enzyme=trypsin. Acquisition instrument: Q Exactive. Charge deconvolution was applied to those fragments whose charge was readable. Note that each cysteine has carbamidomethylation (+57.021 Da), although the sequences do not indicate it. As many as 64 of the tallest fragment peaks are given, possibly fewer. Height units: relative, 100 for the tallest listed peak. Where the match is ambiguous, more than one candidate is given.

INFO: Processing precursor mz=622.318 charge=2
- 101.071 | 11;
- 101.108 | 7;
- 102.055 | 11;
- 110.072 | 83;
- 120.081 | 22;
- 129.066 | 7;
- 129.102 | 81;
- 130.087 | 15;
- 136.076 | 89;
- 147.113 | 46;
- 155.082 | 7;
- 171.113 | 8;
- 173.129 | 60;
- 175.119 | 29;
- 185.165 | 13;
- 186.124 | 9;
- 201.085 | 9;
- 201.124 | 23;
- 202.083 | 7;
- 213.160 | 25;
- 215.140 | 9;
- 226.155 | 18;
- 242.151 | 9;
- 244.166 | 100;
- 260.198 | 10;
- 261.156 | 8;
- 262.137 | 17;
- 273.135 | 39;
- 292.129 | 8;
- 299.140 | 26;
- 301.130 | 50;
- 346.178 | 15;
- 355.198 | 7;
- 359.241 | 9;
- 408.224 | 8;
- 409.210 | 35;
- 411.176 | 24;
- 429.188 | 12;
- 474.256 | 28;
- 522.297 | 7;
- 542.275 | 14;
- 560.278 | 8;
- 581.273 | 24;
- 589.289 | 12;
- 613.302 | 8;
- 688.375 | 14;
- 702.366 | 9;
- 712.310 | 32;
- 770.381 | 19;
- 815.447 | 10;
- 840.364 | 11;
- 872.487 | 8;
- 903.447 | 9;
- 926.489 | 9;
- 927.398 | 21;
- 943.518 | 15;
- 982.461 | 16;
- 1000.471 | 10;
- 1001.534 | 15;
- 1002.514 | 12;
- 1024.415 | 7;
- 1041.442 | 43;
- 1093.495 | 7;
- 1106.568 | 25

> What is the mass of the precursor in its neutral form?
1242.621 Da. Working: subtract the proton mass 1.00728 from the m/z, then multiply by 2.

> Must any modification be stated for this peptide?
Modifications to report: none.

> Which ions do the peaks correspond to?
147.113 y1 +K
244.166 y2 +P
474.256 y4 +TE
589.289 y5 +D
702.366 y6 +I
815.447 y7 +I
408.224 y7(2+)
943.518 y8 +Q
1106.568 y9 +Y
301.130 b2 +HY
429.188 b3 +Q
542.275 b4 +I
770.381 b6 +ID
1000.471 b8 +TE
129.102 y1-H2O
130.087 y1-NH3
226.155 y2-H2O
355.198 y3-H2O
926.489 y8-NH3
411.176 b3-H2O
982.461 b8-H2O
273.135 a2
242.151 internal QI
292.129 internal YQ
101.071 Q immonium
101.108 K immonium
102.055 E immonium
110.072 H immonium
136.076 Y immonium

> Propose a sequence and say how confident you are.
#1 HYQIIDTEPK: confident, 99%

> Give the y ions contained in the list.
y1, y2, y4, y5, y6, y7, y8 and y9.

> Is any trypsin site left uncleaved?
No missed cleavages.

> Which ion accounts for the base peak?
Ion: y2. m/z: 244.166. Corresponds to the last 2 residues (PK), charge 1+.